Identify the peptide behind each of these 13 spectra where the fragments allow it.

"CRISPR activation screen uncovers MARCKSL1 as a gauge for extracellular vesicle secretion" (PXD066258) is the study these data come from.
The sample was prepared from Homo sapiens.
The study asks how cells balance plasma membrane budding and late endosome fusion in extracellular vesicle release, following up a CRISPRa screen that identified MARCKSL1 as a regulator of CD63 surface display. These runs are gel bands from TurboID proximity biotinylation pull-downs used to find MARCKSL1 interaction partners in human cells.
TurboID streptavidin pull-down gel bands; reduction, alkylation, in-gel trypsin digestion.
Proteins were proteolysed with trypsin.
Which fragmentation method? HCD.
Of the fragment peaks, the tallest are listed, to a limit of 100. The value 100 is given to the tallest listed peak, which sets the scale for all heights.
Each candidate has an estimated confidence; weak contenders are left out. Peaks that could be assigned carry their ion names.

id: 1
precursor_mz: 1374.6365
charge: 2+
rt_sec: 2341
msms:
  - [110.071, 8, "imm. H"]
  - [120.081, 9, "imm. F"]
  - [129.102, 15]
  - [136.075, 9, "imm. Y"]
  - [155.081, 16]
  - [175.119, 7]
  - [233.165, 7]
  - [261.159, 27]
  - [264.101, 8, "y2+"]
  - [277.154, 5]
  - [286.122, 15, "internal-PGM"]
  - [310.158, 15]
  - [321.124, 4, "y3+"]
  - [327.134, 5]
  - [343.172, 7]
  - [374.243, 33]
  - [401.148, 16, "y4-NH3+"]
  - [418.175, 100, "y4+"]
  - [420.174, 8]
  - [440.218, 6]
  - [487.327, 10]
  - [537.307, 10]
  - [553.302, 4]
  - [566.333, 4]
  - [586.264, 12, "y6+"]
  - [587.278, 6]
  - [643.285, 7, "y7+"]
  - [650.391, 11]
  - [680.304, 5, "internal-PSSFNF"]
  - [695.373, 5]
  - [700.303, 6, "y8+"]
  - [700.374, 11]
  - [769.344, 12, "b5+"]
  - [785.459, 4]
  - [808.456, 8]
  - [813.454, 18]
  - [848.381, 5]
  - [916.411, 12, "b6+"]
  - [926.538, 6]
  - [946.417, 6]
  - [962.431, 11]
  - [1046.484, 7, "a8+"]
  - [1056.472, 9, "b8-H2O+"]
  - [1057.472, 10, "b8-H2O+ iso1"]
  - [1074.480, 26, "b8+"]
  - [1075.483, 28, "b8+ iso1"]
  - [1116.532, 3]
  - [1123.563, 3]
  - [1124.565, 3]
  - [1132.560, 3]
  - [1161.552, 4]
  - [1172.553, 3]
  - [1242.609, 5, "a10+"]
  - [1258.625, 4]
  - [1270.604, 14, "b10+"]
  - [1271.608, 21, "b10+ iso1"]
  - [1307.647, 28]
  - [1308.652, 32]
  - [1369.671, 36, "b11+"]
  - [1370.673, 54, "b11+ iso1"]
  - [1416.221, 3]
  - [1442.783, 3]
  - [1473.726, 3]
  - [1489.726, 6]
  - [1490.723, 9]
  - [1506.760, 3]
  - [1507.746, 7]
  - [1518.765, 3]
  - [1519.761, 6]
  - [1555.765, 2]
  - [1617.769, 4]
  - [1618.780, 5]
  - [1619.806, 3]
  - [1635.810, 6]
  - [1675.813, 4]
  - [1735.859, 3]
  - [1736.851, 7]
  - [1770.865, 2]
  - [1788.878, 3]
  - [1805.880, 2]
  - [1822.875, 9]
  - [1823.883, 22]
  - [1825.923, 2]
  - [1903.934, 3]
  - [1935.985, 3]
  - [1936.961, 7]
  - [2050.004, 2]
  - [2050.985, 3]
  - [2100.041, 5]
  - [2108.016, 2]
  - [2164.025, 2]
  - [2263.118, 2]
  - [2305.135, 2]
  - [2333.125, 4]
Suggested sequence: HGGYK[Biotin]FSAPVVPSSFNFGGPAPGMN, 0.40

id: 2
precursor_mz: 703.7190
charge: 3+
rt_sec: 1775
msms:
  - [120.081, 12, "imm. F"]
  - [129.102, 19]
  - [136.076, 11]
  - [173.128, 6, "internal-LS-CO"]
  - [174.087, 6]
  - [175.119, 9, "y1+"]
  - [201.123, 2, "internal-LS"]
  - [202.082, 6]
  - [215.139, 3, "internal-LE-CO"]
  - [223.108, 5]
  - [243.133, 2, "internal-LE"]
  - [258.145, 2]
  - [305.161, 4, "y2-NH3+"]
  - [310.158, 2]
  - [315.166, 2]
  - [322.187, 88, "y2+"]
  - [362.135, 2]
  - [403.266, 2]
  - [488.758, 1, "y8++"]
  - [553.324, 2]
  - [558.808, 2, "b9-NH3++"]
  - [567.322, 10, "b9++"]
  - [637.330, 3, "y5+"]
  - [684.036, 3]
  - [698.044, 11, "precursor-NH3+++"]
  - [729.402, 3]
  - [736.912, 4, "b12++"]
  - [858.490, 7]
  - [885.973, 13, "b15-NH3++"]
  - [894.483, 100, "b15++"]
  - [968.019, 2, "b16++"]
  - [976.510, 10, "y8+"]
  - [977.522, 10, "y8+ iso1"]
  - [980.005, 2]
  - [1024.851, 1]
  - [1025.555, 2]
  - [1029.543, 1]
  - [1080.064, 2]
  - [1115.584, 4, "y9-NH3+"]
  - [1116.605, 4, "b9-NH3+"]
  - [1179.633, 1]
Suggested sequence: RPIK[Biotin]GAAGRPLELSDFR, 0.40

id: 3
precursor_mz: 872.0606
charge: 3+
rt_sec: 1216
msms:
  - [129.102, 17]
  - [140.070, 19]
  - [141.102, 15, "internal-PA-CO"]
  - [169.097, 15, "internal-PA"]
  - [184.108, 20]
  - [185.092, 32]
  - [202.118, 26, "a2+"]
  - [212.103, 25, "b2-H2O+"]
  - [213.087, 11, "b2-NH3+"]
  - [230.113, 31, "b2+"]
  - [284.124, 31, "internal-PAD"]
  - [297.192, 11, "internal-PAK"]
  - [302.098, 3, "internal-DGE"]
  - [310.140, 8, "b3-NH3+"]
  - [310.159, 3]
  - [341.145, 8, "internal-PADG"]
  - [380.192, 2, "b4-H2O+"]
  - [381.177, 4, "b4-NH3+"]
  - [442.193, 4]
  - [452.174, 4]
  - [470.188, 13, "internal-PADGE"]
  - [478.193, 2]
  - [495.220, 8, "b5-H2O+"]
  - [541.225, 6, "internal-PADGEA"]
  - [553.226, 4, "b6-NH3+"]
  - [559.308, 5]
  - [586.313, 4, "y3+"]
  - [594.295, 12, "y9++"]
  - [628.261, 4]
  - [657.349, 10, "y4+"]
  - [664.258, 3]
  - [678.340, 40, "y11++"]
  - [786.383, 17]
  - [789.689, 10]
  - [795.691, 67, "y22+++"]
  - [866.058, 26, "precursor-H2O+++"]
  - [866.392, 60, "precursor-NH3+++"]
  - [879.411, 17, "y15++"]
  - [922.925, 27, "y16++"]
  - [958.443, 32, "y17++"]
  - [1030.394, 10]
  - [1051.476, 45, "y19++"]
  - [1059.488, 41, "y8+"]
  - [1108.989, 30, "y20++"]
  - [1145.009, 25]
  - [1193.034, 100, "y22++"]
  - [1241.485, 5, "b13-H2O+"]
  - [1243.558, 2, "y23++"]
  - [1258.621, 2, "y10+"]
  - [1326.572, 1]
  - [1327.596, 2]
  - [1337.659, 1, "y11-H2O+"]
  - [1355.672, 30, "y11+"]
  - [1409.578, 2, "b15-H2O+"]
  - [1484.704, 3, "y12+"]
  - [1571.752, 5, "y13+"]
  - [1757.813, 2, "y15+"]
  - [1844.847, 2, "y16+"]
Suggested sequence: QTPADGEASGESEPAKGSEEAK[Biotin]GR, 0.85
Modified residues: biotinylation on K22
Share of listed intensity explained: 82%
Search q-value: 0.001

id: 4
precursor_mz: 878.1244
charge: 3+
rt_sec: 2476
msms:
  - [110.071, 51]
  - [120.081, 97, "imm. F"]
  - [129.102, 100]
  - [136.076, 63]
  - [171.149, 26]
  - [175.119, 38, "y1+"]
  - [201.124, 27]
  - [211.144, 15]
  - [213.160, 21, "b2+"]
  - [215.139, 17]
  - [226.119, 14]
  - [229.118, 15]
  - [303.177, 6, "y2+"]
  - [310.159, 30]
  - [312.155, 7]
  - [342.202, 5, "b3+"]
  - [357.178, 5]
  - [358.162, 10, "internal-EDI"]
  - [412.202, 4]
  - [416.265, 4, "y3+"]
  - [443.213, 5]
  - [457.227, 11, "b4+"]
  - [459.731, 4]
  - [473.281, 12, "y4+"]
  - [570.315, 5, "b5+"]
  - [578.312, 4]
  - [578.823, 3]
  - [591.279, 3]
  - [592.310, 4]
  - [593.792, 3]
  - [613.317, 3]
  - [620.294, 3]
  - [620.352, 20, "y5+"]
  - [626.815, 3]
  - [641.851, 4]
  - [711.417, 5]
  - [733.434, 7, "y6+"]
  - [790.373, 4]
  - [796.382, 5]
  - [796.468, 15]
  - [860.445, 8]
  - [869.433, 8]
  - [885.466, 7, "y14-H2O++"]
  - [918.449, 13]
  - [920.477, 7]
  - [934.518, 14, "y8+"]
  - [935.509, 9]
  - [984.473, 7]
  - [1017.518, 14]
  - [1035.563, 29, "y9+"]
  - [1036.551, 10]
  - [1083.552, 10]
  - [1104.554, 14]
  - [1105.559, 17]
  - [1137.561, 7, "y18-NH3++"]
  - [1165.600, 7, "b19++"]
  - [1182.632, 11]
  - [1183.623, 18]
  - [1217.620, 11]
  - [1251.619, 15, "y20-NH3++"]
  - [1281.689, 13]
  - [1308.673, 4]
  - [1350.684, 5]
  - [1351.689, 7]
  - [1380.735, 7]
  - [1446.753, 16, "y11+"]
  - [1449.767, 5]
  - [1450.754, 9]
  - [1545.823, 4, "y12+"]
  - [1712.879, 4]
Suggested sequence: LVEDIFQQNVGK[Biotin]TSNIFGLQR, 0.85
Modified residues: biotinylation on K12
Share of listed intensity explained: 34%
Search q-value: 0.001

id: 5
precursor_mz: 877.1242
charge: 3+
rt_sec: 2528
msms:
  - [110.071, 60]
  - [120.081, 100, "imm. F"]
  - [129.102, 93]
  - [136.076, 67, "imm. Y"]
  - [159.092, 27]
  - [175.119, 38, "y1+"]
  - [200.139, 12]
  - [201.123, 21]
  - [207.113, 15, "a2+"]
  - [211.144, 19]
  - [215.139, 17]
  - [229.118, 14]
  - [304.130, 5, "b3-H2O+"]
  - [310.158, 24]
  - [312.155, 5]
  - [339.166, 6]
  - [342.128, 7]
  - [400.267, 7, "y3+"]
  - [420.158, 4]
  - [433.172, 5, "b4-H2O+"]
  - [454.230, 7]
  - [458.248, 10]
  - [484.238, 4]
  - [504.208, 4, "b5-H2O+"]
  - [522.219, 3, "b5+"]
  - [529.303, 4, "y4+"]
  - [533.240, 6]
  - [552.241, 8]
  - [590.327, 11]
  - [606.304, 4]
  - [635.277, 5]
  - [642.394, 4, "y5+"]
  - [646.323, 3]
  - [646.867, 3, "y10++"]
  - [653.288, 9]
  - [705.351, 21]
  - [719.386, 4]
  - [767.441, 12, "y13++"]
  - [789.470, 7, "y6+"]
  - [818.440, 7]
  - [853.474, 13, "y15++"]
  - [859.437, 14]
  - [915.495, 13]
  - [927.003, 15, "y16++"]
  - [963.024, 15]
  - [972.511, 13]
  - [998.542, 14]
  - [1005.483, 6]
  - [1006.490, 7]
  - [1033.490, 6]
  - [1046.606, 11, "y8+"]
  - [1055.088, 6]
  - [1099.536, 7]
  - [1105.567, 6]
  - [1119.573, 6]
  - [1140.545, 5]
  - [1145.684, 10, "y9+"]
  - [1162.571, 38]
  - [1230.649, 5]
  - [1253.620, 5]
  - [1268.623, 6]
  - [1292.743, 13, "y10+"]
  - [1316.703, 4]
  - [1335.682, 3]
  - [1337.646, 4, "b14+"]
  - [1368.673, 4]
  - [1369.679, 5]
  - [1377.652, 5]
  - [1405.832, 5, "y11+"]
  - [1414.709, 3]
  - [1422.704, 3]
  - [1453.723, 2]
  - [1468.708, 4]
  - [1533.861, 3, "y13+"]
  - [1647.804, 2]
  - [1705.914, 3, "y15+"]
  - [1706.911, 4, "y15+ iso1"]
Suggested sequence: AYSEALAAFGN[Deamidated]GALFVEKFIEKPR, 0.95
Modified residues: deamidation on N11
Share of listed intensity explained: 37%
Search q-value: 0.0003

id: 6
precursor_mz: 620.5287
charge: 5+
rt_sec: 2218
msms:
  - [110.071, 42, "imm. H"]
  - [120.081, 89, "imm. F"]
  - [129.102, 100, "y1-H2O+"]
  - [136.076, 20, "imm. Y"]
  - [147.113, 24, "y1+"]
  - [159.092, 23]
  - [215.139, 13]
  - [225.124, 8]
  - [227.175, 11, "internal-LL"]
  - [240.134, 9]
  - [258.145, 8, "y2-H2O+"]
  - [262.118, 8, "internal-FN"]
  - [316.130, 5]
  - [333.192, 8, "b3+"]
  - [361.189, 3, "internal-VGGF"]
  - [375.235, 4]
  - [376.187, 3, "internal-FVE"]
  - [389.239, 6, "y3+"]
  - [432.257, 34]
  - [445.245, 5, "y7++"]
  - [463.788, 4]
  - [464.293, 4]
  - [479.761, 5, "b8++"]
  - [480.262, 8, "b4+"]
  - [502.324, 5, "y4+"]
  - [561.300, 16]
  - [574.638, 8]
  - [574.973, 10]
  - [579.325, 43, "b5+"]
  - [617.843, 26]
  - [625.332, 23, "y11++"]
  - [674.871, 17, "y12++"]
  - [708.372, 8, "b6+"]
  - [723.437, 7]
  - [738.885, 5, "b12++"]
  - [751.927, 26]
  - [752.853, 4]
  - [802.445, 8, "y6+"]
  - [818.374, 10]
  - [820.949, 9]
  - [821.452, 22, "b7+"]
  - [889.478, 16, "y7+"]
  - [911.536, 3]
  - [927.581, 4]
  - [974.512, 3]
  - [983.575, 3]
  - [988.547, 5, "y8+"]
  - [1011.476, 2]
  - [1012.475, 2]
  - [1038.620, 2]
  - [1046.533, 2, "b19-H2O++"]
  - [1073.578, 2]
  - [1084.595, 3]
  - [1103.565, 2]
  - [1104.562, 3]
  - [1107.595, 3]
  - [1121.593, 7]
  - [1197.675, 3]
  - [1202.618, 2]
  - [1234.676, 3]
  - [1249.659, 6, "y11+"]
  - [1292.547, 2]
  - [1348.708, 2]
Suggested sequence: FGKFVEIHFNEKSSVVGGFVSHYLLEK as its M+1 isotope, 0.99
Modified residues: none
Share of listed intensity explained: 65%
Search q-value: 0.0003

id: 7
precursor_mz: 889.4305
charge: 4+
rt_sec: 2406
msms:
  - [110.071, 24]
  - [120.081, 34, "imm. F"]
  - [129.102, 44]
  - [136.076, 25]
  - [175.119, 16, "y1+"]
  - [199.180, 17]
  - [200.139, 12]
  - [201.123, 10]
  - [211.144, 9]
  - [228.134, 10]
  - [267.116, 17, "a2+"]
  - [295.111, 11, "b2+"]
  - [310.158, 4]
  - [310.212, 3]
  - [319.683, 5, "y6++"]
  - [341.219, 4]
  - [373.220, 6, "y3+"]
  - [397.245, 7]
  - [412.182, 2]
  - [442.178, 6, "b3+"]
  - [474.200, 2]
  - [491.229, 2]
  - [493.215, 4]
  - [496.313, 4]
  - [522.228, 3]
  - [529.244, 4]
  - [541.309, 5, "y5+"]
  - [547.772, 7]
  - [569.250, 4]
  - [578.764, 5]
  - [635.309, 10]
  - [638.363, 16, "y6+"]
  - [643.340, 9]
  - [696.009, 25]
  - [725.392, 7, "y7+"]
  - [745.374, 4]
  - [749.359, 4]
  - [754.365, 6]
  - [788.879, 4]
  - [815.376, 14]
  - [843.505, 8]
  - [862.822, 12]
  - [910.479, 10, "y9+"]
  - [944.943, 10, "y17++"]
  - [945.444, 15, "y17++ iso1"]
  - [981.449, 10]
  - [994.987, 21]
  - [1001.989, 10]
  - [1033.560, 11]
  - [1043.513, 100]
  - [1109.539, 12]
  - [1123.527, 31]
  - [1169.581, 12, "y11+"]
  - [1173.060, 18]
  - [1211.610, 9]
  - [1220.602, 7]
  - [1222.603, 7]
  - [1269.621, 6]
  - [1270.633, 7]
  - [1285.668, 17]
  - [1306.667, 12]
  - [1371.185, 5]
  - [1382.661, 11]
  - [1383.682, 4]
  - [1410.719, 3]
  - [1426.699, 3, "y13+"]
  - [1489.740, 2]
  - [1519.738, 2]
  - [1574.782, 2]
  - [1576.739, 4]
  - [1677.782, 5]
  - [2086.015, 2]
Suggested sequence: M[Oxidation]FFEDEKPALLSQIDAEFEKMQGQSPPAPTR as its M+1 isotope, 0.75 or M[Oxidation]FFEDEKPALLSQ[Deamidated]IDAEFEKMQGQSPPAPTR, 0.10
A deamidated peptide is hard to tell from a heavier isotope of the unmodified one.

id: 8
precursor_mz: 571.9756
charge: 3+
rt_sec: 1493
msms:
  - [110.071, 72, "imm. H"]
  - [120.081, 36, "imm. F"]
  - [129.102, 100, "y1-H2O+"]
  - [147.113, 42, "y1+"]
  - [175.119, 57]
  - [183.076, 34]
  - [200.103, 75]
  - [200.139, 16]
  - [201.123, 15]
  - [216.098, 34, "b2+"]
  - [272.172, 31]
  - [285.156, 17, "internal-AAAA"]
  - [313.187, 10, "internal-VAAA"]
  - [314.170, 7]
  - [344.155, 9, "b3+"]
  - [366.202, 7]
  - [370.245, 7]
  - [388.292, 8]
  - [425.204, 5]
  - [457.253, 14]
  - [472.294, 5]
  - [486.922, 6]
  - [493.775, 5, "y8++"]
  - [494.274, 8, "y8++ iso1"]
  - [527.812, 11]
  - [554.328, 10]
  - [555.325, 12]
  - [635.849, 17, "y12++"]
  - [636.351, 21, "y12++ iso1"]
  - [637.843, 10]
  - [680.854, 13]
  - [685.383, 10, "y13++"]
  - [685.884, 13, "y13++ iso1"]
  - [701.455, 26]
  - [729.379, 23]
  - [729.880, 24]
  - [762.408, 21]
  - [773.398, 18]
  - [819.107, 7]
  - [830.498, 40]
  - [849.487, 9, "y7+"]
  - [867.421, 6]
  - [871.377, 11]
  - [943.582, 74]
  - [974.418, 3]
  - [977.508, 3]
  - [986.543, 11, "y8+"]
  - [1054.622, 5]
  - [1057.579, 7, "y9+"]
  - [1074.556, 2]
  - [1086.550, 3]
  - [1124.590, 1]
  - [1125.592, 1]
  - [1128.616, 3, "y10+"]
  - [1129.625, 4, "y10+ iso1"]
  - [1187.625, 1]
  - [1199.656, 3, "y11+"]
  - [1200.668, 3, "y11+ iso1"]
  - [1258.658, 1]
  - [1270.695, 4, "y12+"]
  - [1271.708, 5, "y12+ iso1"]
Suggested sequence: SQQVAAAAHEANKLFK as its M+1 isotope, 0.99
Modified residues: none
Share of listed intensity explained: 42%
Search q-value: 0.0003

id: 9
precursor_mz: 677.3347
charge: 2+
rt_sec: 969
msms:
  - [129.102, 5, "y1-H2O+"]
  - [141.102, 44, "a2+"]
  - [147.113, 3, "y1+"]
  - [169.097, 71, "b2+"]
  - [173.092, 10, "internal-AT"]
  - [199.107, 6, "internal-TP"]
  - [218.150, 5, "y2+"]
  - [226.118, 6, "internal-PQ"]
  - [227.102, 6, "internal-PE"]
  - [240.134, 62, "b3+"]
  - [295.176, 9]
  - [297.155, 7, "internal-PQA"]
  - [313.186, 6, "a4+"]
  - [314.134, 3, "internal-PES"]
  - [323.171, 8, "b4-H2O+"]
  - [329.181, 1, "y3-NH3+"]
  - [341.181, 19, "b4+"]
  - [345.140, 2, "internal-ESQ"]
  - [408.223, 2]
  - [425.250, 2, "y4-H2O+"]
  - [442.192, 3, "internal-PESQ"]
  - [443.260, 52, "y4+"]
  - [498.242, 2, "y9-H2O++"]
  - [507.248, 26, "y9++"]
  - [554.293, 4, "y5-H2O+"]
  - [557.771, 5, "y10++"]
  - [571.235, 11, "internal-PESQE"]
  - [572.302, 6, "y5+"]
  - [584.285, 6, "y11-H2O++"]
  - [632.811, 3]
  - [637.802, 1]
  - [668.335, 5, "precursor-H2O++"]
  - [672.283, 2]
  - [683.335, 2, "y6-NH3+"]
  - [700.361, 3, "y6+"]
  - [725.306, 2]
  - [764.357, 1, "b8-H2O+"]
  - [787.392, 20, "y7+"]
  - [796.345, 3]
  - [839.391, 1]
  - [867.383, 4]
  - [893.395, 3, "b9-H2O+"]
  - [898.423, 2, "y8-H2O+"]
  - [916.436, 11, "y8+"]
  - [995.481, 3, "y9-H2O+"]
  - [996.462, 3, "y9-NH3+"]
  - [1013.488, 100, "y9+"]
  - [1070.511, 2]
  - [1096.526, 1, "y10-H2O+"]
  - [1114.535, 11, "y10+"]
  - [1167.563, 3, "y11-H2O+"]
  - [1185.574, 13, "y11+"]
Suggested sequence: [Delta:H(2)C(2)]-AAATPESQEPQAK, 0.85
Modified residues: an acetaldehyde adduct on the N-terminus
Share of listed intensity explained: 95%
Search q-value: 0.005

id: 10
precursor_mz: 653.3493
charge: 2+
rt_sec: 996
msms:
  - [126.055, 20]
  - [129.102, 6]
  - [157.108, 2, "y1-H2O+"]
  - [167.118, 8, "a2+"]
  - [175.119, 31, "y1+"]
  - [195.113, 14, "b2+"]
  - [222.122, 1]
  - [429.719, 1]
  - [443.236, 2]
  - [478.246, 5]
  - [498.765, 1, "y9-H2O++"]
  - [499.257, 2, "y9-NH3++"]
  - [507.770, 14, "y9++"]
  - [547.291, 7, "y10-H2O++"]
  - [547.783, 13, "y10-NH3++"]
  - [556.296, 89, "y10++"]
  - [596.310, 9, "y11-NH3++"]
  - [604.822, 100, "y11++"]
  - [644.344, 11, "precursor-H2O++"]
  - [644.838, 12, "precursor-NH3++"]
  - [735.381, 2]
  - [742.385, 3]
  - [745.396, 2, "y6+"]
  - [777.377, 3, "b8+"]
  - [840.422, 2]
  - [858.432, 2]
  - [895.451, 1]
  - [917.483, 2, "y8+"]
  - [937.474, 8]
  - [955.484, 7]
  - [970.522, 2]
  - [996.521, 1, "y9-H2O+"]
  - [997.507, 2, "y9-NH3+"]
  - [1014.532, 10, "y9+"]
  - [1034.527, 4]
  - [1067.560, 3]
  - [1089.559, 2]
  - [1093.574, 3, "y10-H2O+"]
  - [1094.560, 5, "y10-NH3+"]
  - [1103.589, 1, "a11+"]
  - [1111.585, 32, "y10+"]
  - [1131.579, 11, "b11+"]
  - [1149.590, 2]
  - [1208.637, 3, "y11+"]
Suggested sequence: PPPPTASEPTRR, 0.99
Modified residues: none
Share of listed intensity explained: 84%
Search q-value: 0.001

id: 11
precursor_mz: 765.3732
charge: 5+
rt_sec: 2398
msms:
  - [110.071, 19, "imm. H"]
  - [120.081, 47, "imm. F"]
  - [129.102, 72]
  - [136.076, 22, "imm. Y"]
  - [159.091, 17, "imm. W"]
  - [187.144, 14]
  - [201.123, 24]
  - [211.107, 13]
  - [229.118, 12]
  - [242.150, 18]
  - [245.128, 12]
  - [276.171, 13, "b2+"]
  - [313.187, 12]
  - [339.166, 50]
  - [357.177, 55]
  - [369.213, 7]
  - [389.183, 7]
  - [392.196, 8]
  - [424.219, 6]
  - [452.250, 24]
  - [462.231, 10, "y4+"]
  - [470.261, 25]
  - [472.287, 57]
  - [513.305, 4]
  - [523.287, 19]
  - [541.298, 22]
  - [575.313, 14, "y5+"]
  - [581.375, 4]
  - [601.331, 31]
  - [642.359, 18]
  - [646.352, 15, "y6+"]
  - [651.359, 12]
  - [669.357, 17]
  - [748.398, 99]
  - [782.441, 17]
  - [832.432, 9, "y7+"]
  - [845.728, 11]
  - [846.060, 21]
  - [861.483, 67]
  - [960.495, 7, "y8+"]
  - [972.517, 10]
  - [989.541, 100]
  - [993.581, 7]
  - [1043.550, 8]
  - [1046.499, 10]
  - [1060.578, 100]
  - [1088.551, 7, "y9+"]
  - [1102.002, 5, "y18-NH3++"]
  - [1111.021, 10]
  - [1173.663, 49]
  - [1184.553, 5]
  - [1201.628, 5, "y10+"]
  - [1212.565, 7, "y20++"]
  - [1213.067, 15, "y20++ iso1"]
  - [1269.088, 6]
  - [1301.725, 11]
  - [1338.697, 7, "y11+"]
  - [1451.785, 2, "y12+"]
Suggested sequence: FKPFFPYQTLQGFEEDEEHIHIQQWALTEGR as its M+2 isotope, 0.85
Modified residues: none
Share of listed intensity explained: 17%
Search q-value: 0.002

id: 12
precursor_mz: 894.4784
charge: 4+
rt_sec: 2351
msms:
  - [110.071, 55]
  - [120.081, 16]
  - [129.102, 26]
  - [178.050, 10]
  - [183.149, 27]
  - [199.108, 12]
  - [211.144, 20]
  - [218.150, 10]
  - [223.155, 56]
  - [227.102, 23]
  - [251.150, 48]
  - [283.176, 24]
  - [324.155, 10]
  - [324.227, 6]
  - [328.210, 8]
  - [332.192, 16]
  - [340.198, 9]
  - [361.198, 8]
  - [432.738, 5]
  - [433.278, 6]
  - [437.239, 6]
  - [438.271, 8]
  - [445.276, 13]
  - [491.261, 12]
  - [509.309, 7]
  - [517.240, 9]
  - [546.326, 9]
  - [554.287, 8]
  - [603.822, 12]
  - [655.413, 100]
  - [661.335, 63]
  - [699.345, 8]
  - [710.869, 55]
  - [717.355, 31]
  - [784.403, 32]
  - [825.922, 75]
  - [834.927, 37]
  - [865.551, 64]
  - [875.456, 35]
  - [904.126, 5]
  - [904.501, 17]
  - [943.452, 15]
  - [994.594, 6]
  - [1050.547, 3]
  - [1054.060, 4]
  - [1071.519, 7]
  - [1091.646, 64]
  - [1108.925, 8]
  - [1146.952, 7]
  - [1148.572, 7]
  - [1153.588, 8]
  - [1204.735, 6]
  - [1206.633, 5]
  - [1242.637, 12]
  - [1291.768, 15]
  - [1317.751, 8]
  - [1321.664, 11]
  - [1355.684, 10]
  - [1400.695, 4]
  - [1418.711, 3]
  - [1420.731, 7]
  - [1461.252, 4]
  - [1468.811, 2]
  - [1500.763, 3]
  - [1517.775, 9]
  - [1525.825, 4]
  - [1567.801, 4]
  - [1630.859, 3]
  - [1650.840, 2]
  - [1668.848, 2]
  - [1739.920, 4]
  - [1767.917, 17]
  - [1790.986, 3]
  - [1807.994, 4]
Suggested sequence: unidentified

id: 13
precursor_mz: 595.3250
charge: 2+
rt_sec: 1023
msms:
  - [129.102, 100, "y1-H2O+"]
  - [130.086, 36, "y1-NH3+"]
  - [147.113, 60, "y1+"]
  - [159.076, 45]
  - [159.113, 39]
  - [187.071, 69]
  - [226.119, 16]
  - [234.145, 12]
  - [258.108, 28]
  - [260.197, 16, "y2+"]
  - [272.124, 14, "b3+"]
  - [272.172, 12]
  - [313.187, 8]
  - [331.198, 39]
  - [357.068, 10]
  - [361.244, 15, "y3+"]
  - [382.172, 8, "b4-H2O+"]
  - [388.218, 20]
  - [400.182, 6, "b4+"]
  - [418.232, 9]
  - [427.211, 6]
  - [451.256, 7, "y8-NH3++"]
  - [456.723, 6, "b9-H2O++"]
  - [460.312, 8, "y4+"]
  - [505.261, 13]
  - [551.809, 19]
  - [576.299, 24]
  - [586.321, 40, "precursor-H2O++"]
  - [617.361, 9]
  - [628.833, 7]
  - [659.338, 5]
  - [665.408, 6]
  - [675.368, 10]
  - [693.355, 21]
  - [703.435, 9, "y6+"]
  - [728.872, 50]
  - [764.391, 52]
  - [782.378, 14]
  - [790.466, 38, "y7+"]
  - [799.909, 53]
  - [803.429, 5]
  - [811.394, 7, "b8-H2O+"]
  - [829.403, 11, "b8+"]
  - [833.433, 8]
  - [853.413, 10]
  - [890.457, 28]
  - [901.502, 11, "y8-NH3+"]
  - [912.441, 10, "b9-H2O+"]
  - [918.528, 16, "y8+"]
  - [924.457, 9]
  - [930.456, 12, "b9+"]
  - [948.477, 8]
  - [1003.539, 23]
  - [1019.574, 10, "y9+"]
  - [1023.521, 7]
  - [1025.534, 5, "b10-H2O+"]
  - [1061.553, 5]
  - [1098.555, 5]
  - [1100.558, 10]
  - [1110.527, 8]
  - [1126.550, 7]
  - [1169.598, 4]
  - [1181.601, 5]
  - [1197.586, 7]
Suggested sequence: [Delta:H(2)C(2)]-SGTQSDKVTLK, 0.30